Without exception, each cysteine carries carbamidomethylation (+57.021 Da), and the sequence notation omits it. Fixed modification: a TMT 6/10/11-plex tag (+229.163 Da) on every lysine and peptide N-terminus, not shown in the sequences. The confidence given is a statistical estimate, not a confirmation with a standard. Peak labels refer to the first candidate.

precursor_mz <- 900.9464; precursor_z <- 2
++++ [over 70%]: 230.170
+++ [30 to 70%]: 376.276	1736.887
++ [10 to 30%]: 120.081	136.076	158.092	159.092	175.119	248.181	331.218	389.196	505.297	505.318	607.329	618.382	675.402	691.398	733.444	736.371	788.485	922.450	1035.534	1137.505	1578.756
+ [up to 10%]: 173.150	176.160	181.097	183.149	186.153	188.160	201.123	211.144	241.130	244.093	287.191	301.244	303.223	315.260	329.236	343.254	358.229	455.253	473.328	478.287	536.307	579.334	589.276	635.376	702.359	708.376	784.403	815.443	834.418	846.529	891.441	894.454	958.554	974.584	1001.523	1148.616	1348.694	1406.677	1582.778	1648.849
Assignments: 120.081 [imm F], 158.092 [y1-NH3], 159.092 [imm W], 175.119 [y1], 230.170 [whole tag], 303.223 [a1], 331.218 [b1], 389.196 [y3-CH4SO], 478.287 [b2], 579.334 [a3], 589.276 [y9-NH3²⁺], 607.329 [b3], 702.359 [y6-CH4SO], 708.376 [a4], 736.371 [b4], 815.443 [y7-CH4SO], 894.454 [a5], 922.450 [b5], 1001.523 [y8-CH4SO], 1035.534 [b6], 1148.616 [b7], 1348.694 [b9], 1406.677 [y11-CH4SO]
Interpretation: TFEEWLLAEMM[Oxidation]R 50%; else TFEEWLLAEM[Oxidation]MR 45%
These differ only in where the modification sits.

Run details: The study compares the proteome response to acute heat shock in three amphipod species, two cold-adapted endemics and one widespread Holarctic species. Animals acclimated at 6 °C were exposed to 24.6 °C or kept at 6 °C for 24 h, with additional pre-exposure controls and a pooled reference, multiplexed by TMT 10-plex labelling. The sample: organism: Eulimnogammarus cyaneus; material: whole body; mixed conditions: heat shock (24.6 °C, 24 h), control 6 °C before and after exposition, pooled reference. Proteins were proteolysed with trypsin. Mass spectrometer used: Q Exactive. Where isotope peaks gave a fragment's charge, it was converted to its singly charged m/z.